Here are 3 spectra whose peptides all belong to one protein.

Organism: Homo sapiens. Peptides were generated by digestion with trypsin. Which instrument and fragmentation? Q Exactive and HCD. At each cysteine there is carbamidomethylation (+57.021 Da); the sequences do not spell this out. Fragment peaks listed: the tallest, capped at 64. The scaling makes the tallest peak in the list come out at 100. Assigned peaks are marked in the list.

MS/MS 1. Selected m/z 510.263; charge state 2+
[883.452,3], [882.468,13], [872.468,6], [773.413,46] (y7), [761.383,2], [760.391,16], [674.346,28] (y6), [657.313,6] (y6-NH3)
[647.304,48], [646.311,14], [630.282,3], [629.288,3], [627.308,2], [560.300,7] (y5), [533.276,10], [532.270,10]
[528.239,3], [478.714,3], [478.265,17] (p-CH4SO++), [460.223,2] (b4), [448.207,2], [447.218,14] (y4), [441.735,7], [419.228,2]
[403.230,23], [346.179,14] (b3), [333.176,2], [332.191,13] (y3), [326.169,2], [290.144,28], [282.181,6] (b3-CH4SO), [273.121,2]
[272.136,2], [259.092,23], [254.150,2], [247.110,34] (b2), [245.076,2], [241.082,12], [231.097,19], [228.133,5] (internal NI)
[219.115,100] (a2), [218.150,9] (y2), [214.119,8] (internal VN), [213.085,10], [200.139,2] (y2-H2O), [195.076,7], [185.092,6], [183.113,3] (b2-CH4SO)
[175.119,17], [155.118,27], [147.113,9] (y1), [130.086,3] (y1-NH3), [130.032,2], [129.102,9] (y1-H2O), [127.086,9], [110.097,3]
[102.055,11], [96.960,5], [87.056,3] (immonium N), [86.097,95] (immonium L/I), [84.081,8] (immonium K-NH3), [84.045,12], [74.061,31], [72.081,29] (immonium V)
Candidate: M(ox)VVNIDNAK (prob. 0.99)

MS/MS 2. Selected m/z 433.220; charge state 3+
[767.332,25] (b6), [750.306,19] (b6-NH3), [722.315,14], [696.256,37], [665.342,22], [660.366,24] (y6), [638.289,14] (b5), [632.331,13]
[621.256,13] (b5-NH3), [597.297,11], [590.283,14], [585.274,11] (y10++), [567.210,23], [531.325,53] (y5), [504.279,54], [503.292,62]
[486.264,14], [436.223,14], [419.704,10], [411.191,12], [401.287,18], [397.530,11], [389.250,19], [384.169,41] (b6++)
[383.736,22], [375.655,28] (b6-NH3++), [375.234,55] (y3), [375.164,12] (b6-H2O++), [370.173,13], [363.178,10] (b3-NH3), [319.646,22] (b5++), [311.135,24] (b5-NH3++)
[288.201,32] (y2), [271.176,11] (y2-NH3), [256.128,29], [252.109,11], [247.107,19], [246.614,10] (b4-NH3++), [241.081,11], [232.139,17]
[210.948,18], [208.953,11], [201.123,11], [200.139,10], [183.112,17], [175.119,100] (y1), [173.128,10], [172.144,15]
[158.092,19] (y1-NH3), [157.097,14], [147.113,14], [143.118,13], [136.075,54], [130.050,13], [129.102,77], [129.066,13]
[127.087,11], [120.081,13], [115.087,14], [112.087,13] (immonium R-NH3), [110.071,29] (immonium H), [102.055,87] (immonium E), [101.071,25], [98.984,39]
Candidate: KNHEEEVGSLR (prob. 0.99)

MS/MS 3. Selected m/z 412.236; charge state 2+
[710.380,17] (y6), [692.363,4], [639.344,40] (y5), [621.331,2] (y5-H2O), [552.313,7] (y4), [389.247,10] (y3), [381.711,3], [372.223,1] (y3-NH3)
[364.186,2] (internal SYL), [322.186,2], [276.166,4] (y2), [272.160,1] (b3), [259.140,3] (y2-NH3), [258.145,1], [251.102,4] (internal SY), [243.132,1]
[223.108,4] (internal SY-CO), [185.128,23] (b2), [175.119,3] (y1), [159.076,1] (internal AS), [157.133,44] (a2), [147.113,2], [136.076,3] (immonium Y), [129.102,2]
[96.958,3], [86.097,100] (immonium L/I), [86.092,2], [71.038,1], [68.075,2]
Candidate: LASYLTR (prob. 0.99)

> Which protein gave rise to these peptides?
Keratin, type I cuticular Ha2 (KRT32, Q14532).

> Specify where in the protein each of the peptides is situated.
LASYLTR (107-113), MVVNIDNAK (167-175), KNHEEEVGSLR (232-242).

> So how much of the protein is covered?
27 of 448 residues (6%).